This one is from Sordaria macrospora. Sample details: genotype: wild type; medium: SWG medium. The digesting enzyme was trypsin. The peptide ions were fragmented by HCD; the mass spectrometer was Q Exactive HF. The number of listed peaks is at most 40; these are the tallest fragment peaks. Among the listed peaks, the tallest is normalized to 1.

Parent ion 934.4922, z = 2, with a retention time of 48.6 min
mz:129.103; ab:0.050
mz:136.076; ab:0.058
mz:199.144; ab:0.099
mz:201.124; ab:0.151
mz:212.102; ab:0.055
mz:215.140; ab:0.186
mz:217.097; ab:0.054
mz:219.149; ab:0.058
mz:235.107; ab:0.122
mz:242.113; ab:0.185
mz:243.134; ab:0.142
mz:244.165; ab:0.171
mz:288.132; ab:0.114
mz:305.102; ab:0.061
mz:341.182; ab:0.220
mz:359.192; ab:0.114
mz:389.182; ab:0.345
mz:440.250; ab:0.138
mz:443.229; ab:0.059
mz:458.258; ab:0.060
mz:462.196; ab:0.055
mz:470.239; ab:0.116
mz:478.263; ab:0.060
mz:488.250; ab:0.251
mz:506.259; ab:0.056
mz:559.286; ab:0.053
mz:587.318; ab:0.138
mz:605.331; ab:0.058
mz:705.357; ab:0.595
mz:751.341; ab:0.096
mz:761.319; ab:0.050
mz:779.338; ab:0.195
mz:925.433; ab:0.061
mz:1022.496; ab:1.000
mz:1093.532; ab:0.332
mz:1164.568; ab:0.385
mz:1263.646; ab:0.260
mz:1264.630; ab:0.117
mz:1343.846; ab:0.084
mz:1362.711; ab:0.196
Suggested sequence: FSATVVVAAPGYPNSYPK
Posterior probability: 0.90
Mods: none
Chemical formula: C88H130N20O25
Protein: Phosphoribosylglycinamide synthetase C-domain domain-containing protein (SMACR_02248, A0A8S8ZEJ9)
Organism: Sordaria macrospora
Measured neutral mass: 1866.970 Da
Peaks accounted for: {"244.165": "y2", "705.357": "y6", "925.433": "y8", "1022.496": "y9", "1093.532": "y10", "1164.568": "y11", "1263.646": "y12", "1362.711": "y13", "235.107": "b2", "506.259": "b5", "605.331": "b6", "129.103": "y1-H2O", "217.097": "b2-H2O", "288.132": "b3-H2O", "389.182": "b4-H2O", "488.250": "b5-H2O", "587.318": "b6-H2O", "478.263": "a5", "199.144": "internal VV", "201.124": "internal TV", "212.102": "internal PN", "359.192": "internal SATV", "462.196": "internal YPNS", "136.076": "Imm-Y"}